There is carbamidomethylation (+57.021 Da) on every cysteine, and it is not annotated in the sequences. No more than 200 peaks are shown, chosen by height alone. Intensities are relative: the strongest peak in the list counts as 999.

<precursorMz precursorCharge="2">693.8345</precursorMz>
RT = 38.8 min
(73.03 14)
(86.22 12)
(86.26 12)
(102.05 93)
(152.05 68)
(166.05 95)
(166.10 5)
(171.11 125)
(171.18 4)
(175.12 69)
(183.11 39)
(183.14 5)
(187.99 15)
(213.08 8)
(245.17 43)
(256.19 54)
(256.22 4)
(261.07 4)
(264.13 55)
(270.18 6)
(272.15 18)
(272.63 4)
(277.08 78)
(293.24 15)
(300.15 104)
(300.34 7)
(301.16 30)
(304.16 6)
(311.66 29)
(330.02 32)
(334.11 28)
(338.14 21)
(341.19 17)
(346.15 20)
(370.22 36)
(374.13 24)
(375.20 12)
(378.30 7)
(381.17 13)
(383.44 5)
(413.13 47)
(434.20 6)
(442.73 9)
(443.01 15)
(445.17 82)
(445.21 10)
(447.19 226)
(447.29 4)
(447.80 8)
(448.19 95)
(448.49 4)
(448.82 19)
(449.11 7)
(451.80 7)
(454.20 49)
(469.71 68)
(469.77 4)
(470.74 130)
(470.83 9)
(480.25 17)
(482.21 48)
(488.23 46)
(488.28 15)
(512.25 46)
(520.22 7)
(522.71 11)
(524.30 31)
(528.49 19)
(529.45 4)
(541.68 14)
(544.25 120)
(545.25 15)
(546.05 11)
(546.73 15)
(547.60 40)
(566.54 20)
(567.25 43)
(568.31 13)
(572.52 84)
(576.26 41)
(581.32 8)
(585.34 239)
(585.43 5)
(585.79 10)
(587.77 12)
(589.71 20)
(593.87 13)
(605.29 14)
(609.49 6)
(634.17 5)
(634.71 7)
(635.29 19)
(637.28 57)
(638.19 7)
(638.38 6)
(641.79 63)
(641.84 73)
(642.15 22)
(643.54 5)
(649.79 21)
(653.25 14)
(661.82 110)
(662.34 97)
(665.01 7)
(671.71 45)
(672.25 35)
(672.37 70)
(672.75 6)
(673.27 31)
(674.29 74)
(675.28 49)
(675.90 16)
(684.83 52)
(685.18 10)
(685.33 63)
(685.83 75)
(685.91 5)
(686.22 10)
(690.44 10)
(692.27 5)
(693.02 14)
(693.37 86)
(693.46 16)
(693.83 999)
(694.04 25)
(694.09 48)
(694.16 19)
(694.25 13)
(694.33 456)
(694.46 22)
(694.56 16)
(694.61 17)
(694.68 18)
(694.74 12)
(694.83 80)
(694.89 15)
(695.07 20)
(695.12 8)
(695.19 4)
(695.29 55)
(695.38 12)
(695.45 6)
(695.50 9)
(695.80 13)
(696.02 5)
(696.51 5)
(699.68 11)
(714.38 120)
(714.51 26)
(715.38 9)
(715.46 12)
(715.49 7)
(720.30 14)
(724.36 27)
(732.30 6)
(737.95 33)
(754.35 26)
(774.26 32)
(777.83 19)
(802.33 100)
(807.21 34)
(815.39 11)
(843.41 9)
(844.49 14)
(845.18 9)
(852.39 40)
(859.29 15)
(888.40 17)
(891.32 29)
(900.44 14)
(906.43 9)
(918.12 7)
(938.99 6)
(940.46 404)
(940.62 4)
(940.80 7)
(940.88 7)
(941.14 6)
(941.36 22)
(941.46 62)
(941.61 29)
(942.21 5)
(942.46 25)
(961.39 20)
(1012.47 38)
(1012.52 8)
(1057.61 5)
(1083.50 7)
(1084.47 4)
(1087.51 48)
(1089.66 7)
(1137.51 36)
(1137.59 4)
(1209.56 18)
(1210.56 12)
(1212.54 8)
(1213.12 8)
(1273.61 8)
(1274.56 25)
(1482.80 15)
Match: IGEM[Oxidation]PEEPLAER - high, 99%
Modifications: oxidation on M4
Calculated mass: 1385.6497 Da
Intensity explained: 44%
Bond coverage: 11 of 11
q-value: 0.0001
Protein's organism: Haloferax mediterranei
Measured neutral mass: 1385.654 Da
Order not shown by the fragments: none
Marked peaks:
102.05: imm. E
171.11: b2
175.12: y1
272.15: a3
300.15: b3
304.16: y2
375.20: y3
447.19: b4
448.19: b4 M+1
470.74: y8++
480.25: b5-CH4SO
488.28: y4
544.25: b5
545.25: b5 M+1
568.31: y5-NH3
585.34: y5
605.29: y11-CH4SO++
637.28: y11++
684.83: prec-H2O++
685.33: prec-NH3++
685.83: prec-NH3++ M+1
693.83: prec++
714.38: y6
715.38: y6 M+1
802.33: b7
843.41: y7
940.46: y8
1012.47: b9
1083.50: b10
1087.51: y9
1212.54: b11

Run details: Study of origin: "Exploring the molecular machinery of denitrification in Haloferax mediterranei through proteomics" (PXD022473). Sample source (organism): Haloferax mediterranei ATCC 33500. Experimental condition: strain: R-4 (ATCC 33500); material: membrane fraction (detergent micelles); genotype: wild type; treatment: anaerobic with 50 mM nitrate (denitrifying); time: 6 days anaerobic incubation; medium: 20% salt water with 0.5% yeast extract; extract: Triton X-100 solubilised membrane proteins; method: reversed-phase peptide LC, positive ESI QTOF, Auto MS/MS. Protease for the digest: trypsin. Dissociation method: CID.